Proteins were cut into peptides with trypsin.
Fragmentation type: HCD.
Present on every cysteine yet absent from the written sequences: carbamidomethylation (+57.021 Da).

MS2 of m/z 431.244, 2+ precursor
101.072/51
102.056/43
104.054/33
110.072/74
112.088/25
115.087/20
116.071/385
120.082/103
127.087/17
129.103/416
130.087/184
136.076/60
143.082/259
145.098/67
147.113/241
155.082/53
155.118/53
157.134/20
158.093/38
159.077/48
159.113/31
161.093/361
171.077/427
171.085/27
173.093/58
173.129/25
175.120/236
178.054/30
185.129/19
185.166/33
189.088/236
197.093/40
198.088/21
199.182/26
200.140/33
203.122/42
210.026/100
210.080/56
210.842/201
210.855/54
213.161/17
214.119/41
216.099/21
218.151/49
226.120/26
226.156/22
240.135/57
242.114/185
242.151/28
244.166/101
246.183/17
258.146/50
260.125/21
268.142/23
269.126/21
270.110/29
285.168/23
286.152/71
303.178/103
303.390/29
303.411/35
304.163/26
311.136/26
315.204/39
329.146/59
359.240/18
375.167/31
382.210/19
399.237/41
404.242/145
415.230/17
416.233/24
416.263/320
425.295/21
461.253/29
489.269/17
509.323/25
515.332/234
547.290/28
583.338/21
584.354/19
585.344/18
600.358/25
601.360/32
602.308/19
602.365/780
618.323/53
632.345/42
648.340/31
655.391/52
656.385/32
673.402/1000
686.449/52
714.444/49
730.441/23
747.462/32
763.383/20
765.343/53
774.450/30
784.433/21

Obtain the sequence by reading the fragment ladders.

The precursor's neutral mass is 860.473 Da, given m/z 431.244 and charge 2+.

y series | from C-terminus | start H2O + H+ (19.018):
y1 175.120: +156.102 = R
y2 303.178: +128.058 = Q
y3 416.263: +113.085 = L/I
y4 515.332: +99.069 = V
y5 602.365: +87.033 = S
y6 673.402: +71.037 = A
y7 774.450: +101.048 = T
The whole peptide (MH+) lies 87.03 above the last y ion, matching S

In the b series, reading runs from the N-terminus and begins at a proton (1.007):
b2 189.088: +188.081 = a mass that would fit G + M, or S + T
b3 260.125: +71.037 = A

The matching sequence is STASVLQR, which has a calculated mass of 860.472 Da. The mass differences alone cannot distinguish L from I.

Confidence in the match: very high
Assignments: y1 = 175.12 | y2 = 303.18 | y3 = 416.26 | y4 = 515.33 | y5 = 602.37 | y6 = 673.40 | y7 = 774.45 | b2 = 189.09 | b3 = 260.13 | y1-17 = 158.09 | y2-18 = 285.17 | y2-17 = 286.15 | y3-17 = 399.24 | y5-18 = 584.35 | y5-17 = 585.34 | y6-18 = 655.39 | b2-18 = 171.08 | b3-18 = 242.11 | b4-18 = 329.15 | a2 = 161.09 | int(TA-28) = 145.10 | int(TA-18) = 155.08 | int(AS) = 159.08 | int(TA) = 173.09 | int(VL-28) = 185.17 | int(VL) = 213.16 | int(ASV-18) = 240.14 | int(LQ) = 242.15 | int(ASV) = 258.15 | imm(Q) = 101.07 | imm(R-17) = 112.09